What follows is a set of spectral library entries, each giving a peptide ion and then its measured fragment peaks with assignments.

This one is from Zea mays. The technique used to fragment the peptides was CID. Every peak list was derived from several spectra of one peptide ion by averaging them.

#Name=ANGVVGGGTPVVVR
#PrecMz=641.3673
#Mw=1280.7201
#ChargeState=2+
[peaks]
	{175.123, 8} [y1]
	{186.092, 6} [b2]
	{243.110, 25} [b3]
	{243.131, 2}
	{296.175, 10}
	{296.198, 6} [int(PVV)]
	{297.157, 13}
	{299.140, 2}
	{324.170, 6} [b4-H2O]
	{325.153, 7} [b4-NH3]
	{342.186, 9} [b4]
	{424.227, 5} [b5-NH3]
	{552.357, 2} [y5-NH3]
	{569.389, 15} [y5]
	{584.810, 2}
	{632.863, 3} [parent-NH3++]
	{670.435, 3} [y6]
	{677.353, 2}
	{713.359, 2} [b9]
	{727.453, 12} [y7]
	{728.435, 2}
	{784.480, 24} [y8]
	{785.443, 4}
	{785.511, 2}
	{841.496, 96} [y9]
	{922.504, 2}
	{922.582, 3} [y10-H2O]
	{940.570, 100} [y10]
	{944.504, 2}
	{1096.593, 2}
	{1096.680, 2} [y12]
END
Chance of being right: 99%

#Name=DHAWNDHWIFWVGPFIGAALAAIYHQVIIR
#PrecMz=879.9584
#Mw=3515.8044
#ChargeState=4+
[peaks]
	{253.088, 13} [b2]
	{302.146, 10} [int(GPF)]
	{324.124, 11} [b3]
	{438.666, 13} [b7++]
	{500.348, 11} [y4]
	{517.706, 10}
	{531.704, 54} [b8++]
	{557.299, 8} [int(PFIGAA)]
	{574.249, 16}
	{588.245, 57} [b9++]
	{614.321, 12}
	{618.355, 24} [y17+++]
	{618.689, 30} [y17+++ isotope]
	{628.405, 18} [y5]
	{637.363, 10} [y18+++]
	{647.781, 16}
	{649.384, 11}
	{661.778, 81} [b10++]
	{670.385, 11} [y19+++]
	{684.901, 11}
	{690.289, 9}
	{727.402, 14}
	{739.268, 15} [b6]
	{740.821, 32}
	{741.324, 33}
	{745.820, 8}
	{746.319, 10}
	{748.429, 51} [y14++]
	{754.817, 57} [b11++]
	{755.318, 66} [b11++ isotope]
	{765.461, 36} [y6]
	{790.356, 11}
	{799.441, 8}
	{804.350, 46} [b12++]
	{804.971, 24} [y15++]
	{805.473, 26} [y15++ isotope]
	{832.861, 36} [b13++]
	{876.325, 32} [b7]
	{927.031, 58} [y17++]
	{955.542, 100} [y18++]
	{1005.075, 33} [y19++]
	{1005.577, 45} [y19++ isotope]
	{1041.603, 14} [y8]
	{1062.407, 11} [b8]
	{1089.235, 13}
	{1098.112, 15} [y20++]
	{1098.615, 25} [y20++ isotope]
	{1112.645, 23} [y9]
	{1171.646, 15} [y21++]
	{1175.486, 16} [b9]
	{1183.680, 20} [y10]
	{1322.553, 14} [b10]
END
Chance of being right: 99%

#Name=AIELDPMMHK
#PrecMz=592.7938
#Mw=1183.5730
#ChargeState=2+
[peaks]
	{266.154, 4} [y2-H2O]
	{283.138, 6}
	{284.166, 15} [y2]
	{301.123, 9}
	{314.164, 12} [b3]
	{340.143, 9} [int(ELD-H2O)]
	{356.137, 18}
	{358.155, 3} [int(ELD)]
	{381.205, 5}
	{415.205, 10} [y3]
	{425.214, 14}
	{429.218, 3}
	{430.164, 7}
	{469.197, 7}
	{469.223, 13}
	{471.234, 4} [int(IELD)]
	{491.719, 16} [y8-H2O++]
	{494.281, 6}
	{497.191, 8} [int(PMMH)]
	{500.722, 5} [y8++]
	{515.206, 4}
	{531.212, 5}
	{542.274, 4} [b5]
	{546.242, 6} [y4]
	{557.268, 6} [y9++]
	{570.216, 4}
	{588.234, 14}
	{604.289, 7}
	{612.218, 5}
	{623.330, 10}
	{625.284, 7}
	{631.235, 3}
	{632.279, 9}
	{632.363, 10}
	{643.295, 100} [y5]
	{689.278, 8}
	{699.255, 4}
	{703.320, 9}
	{717.273, 33}
	{727.400, 7}
	{740.312, 5} [y6-H2O]
	{747.389, 19}
	{752.371, 15}
	{758.321, 45} [y6]
	{774.304, 8}
	{782.294, 4}
	{790.321, 11}
	{800.307, 29}
	{818.318, 30}
	{836.333, 3}
	{849.422, 67}
	{854.342, 6}
	{858.417, 6}
	{871.405, 38} [y7]
	{872.353, 4}
	{875.443, 17}
	{913.395, 6}
	{927.511, 4}
	{931.395, 11}
	{962.505, 6}
	{982.431, 14} [y8-H2O]
	{1000.444, 71} [y8]
	{1038.498, 7}
	{1113.524, 3} [y9]
END
Chance of being right: 99%

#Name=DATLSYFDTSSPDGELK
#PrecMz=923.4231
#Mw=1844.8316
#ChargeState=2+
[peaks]
	{270.102, 35} [b3-H2O]
	{288.113, 46} [b3]
	{383.186, 51} [b4-H2O]
	{389.178, 50}
	{401.197, 41} [b4]
	{470.216, 60} [b5-H2O]
	{488.225, 63} [b5]
	{520.195, 28}
	{615.266, 62}
	{633.280, 74} [b6-H2O]
	{658.332, 85} [y6]
	{690.305, 30}
	{745.364, 80} [y7]
	{779.853, 33} [y14++]
	{780.353, 48} [b7-H2O]
	{832.393, 75} [y8]
	{914.415, 70} [parent-H2O++]
	{925.926, 65}
	{933.438, 71} [y9]
	{1048.467, 100} [y10]
	{1195.533, 86} [y11]
	{1358.592, 48} [y12]
	{1445.630, 37} [y13]
END
Chance of being right: 99%

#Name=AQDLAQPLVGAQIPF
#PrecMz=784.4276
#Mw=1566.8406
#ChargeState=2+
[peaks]
	{257.120, 13} [int(GAQ)]
	{259.109, 11}
	{263.134, 100} [y2]
	{310.211, 8} [int(PLV)]
	{313.139, 7}
	{315.123, 9} [b3]
	{315.188, 7}
	{342.206, 9}
	{370.199, 18} [int(GAQI)]
	{392.176, 13}
	{400.211, 11}
	{406.193, 8}
	{410.205, 7} [b4-H2O]
	{455.283, 7}
	{464.205, 8}
	{469.298, 9}
	{499.242, 18} [b5]
	{505.264, 8}
	{510.306, 6}
	{516.269, 11}
	{534.274, 6}
	{537.781, 6}
	{539.238, 8}
	{539.273, 8}
	{556.259, 11}
	{582.354, 7}
	{583.346, 8}
	{610.273, 10} [b6-NH3]
	{627.304, 74} [b6]
	{637.360, 11}
	{638.348, 9}
	{651.344, 8}
	{652.417, 6}
	{652.858, 9}
	{653.356, 12}
	{680.412, 20}
	{695.390, 7}
	{726.342, 6}
	{757.437, 8}
	{766.415, 10}
	{786.357, 8}
	{791.432, 7}
	{808.460, 20}
	{837.444, 18} [b8]
	{838.431, 25}
	{839.467, 7}
	{908.510, 10} [a9]
	{908.768, 7}
	{919.466, 7} [b9-NH3]
	{925.517, 6}
	{936.500, 40} [b9]
	{941.536, 39} [y9]
	{967.588, 16}
	{968.584, 18}
	{969.570, 7}
	{994.521, 6}
	{1064.560, 10} [b11]
	{1065.582, 7}
	{1112.039, 6}
	{1192.612, 21} [b12]
	{1193.626, 28} [b12 isotope]
	{1260.682, 12}
	{1305.709, 16} [b13]
	{1306.722, 24} [b13 isotope]
END
Chance of being right: 99%